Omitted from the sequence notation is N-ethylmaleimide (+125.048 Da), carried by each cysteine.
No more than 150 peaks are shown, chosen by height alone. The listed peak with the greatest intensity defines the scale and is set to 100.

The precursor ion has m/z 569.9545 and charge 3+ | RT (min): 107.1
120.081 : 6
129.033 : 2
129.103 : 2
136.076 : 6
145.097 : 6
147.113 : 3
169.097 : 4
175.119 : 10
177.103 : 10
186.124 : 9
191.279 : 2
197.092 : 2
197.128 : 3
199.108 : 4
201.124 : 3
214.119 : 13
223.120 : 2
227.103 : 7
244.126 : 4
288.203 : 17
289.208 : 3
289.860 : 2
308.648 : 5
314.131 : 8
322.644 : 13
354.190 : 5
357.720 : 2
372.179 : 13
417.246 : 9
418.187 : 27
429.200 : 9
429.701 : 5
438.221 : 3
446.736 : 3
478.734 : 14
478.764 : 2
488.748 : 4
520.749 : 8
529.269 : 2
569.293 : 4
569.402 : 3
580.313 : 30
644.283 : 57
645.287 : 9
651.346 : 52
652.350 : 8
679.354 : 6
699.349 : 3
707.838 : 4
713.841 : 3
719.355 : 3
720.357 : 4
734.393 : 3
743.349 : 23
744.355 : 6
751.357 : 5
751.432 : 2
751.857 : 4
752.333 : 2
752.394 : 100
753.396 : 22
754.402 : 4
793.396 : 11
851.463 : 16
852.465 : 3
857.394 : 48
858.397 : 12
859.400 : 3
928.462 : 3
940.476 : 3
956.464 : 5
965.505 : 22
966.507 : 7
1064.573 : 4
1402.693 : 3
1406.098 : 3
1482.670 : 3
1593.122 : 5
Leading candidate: RM(+15.99)NPEVNVTAYELR (very high)
Mods: oxidation on M2
Elemental formula: C72H118N22O24S
Precursor error: +0.4 ppm
Intensity explained: 83%
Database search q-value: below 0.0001
Protein: E1 ubiquitin-activating enzyme (Uba1, Q8T0L3)
Precursor neutral mass: 1706.842 Da
Labelled peaks:
y1+ +R 175.119
y2+ +L 288.203
y3+ +E 417.246
y4+ +Y 580.313
y5+ +A 651.346
y6+ +T 752.394
y7+ +V 851.463
y8+ +N 965.505
y9+ +V 1064.573
b3+ +RM(+15.99)N 418.187
b5+ +PE 644.283
b5++ 322.644
b6+ +V 743.349
b6++ 372.179
b7+ +N 857.394
b7++ 429.200
b8+ +V 956.464
b8++ 478.734
b3-CH4SO+ 354.190
b5-NH3++ 314.131
b6-CH4SO+ 679.354
b7-CH4SO+ 793.396
b9-NH3++ 520.749
a8+ 928.462
int. VN-CO 186.124
int. PE-CO 199.108
int. VT 201.124
int. VN 214.119
int. PE 227.103
imm. Y 136.076
y2+ isotope 289.208
b7++ isotope 429.701
b5+ isotope 645.287
y5+ isotope 652.350
b6+ isotope 744.355
y6+ isotope 753.396
y6+ 2nd isotope 754.402
y7+ isotope 852.465
b7+ isotope 858.397
b7+ 2nd isotope 859.400
y8+ isotope 966.507

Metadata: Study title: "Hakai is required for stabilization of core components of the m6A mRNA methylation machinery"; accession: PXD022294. Organism(s): Drosophila melanogaster. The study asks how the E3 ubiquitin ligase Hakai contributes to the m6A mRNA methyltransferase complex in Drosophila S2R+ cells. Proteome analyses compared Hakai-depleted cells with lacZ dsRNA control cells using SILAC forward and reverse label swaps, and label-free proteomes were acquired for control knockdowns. Experimental condition: strain: S2R+; material: cells; genotype: control knockdown (lacZ dsRNA). Enzyme used for proteolysis: trypsin. Spectra from Q Exactive Plus, fragmentation method HCD.